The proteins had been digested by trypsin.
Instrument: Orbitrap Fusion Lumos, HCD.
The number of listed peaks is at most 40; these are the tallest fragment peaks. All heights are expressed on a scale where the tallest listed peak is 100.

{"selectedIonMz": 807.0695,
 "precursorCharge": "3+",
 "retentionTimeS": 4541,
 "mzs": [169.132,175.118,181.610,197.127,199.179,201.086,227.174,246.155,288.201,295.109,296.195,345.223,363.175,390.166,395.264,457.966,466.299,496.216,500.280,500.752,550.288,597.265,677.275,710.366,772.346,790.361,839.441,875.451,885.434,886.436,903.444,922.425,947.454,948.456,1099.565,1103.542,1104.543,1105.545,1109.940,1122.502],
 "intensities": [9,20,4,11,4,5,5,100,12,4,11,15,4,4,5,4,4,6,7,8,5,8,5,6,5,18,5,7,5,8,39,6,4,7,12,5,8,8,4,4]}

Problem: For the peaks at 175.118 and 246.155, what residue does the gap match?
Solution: The peaks are 71.037 apart, matching alanine (A) with residue mass 71.037.

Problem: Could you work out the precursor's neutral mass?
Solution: 2418.187 Da, calculated as (m/z − 1.00728) × 3.

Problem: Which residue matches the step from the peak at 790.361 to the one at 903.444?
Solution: The gap amounts to 113.083; the matching residue is leucine or isoleucine (L/I) at residue mass 113.084.

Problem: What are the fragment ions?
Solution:
m/z 175.12: y1 +R
m/z 246.16: y2 +A
m/z 345.22: y3 +V
m/z 496.22: y4 +C(+47.98)
m/z 597.27: y5 +T
m/z 922.43: y8 +DPL
m/z 1122.50: y10 +AE
m/z 227.17: b2 +LL
m/z 790.36: b7
m/z 903.44: b8 +I
m/z 1099.57: b10 +PV
m/z 772.35: b7-H2O
m/z 839.44: b8-CH4SO
m/z 885.43: b8-H2O
m/z 199.18: a2
m/z 875.45: a8
m/z 169.13: internal PV-CO
m/z 197.13: internal PV
m/z 201.09: internal AE
m/z 296.20: internal PVV
m/z 390.17: internal LM(+15.99)E
m/z 395.26: internal PVVV
m/z 466.30: internal PVVVA

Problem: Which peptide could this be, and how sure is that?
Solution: LLM(+15.99)EETGIPVVVAEDPLTC(+47.98)VAR
Confidence in the match: 0.90

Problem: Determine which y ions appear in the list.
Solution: y1, y2, y3, y4, y5, y8 and y10.